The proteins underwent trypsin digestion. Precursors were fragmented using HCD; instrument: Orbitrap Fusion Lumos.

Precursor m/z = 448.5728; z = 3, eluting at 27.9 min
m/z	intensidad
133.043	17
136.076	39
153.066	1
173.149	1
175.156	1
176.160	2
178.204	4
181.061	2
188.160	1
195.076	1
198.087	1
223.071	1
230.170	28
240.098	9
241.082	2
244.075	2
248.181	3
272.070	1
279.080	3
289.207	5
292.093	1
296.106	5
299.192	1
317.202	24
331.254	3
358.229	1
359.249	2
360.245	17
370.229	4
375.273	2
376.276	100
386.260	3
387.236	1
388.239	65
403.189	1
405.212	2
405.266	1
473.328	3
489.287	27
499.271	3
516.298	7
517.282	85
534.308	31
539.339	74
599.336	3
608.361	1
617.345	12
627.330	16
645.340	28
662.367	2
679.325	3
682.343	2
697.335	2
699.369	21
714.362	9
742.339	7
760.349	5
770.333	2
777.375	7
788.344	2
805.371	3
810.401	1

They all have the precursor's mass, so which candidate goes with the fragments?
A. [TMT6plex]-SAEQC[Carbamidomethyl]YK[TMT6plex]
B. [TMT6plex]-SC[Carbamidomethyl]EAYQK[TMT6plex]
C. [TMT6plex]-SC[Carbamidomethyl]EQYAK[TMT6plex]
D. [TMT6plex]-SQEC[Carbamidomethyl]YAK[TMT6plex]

(A)
Matched b and y ions per candidate: 8 for A, 2 for B, 2 for C and 2 for D.

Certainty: 99%
Peak identities:
- 376.276: y1
- 539.339: y2
- 699.369: y3
- 317.202: b1
- 388.239: b2
- 517.282: b3
- 645.340: b4
- 805.371: b5
- 359.249: y1-NH3
- 682.343: y3-NH3
- 810.401: y4-NH3
- 370.229: b2-H2O
- 499.271: b3-H2O
- 627.330: b4-H2O
- 788.344: b5-NH3
- 289.207: a1
- 360.245: a2
- 489.287: a3
- 617.345: a4
- 777.375: a5
- 133.043: immonium C(cam)
- 136.076: immonium Y
- 230.170: tag ion